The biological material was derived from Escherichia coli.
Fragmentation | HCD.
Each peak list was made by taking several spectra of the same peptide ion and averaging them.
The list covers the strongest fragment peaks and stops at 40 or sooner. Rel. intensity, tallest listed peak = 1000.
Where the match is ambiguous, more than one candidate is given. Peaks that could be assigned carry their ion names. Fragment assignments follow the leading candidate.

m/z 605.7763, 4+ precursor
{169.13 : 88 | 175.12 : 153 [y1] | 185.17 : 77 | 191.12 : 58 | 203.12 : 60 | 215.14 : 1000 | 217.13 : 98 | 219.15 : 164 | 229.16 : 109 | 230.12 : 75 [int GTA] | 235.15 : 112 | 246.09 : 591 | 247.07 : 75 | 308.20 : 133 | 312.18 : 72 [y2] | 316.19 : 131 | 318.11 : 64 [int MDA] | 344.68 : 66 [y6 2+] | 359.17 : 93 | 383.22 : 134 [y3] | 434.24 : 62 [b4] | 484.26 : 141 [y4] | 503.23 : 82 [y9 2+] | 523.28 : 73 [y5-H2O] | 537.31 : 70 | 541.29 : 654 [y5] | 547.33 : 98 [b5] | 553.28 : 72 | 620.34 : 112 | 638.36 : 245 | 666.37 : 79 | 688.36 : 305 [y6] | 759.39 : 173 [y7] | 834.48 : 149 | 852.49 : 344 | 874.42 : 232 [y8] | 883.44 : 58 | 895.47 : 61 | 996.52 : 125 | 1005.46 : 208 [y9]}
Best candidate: KYAALC(gsh)DVFVMDAFGTAHR - 0.99
Modified residues: glutathionylation on C6
Chemical formula: C105H158N28O32S3
Share of listed intensity explained: 39%
Cleavages seen: 11 of 18
Protein match: Phosphoglycerate kinase (pgk, P0A799)
Location: 128-146
Taxon: Escherichia coli